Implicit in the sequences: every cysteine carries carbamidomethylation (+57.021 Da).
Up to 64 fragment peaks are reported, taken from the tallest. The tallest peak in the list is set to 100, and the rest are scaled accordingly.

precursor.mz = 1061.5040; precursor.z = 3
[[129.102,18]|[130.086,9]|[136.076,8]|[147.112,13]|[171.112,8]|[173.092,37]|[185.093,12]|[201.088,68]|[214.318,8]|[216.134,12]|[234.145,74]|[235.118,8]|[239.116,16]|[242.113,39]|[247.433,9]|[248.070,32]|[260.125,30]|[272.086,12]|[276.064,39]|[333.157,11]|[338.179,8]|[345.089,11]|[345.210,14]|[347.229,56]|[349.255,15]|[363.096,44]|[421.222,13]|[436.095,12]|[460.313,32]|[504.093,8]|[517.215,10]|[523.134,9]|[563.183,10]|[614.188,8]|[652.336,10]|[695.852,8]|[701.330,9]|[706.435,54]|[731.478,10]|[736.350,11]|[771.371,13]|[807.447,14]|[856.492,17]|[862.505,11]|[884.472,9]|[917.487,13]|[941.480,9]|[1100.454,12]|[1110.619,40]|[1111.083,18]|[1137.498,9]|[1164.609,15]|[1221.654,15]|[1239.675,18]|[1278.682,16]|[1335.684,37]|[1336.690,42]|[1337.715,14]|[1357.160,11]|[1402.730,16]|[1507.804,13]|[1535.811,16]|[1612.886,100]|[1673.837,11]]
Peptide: AESCDCLQGFQLTHSLGGGTGSGMGTLLISK
Confidence in the match: 0.45
Also possible: AESCDCLQGFQLTHSLGGGTGSGMGTLLLSK (confidence 0.45)
The I/L forms fit the peaks equally well.
Assignments (first sequence): 129.102 = y1-H2O, 130.086 = y1-NH3, 147.112 = y1, 173.092 = a2, 201.088 = b2, 216.134 = y2-H2O, 234.145 = y2, 260.125 = a3, 333.157 = internal QGF, 345.089 = internal SCD-H2O, 347.229 = y3, 363.096 = internal SCD, 436.095 = internal CDC, 460.313 = y4, 563.183 = b5, 731.478 = y7, 862.505 = y8, 1164.609 = y12, 1221.654 = y13, 1278.682 = y14, 1335.684 = y15, 1336.690 = y15 M+1, 1535.811 = y17

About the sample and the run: Source organism: Homo sapiens. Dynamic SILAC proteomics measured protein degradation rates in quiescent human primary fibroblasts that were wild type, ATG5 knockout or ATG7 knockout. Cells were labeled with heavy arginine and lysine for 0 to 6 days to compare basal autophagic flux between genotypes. The sample: strain: HCA2-hTert; material: primary fibroblasts; genotype: wild type; treatment: heavy SILAC labeling (13C6 Arg, 13C6 Lys); time: 4 days of labeling; medium: SILAC MEM with 15% dialyzed FBS; setting: confluent quiescent culture. Ions fragmented via HCD.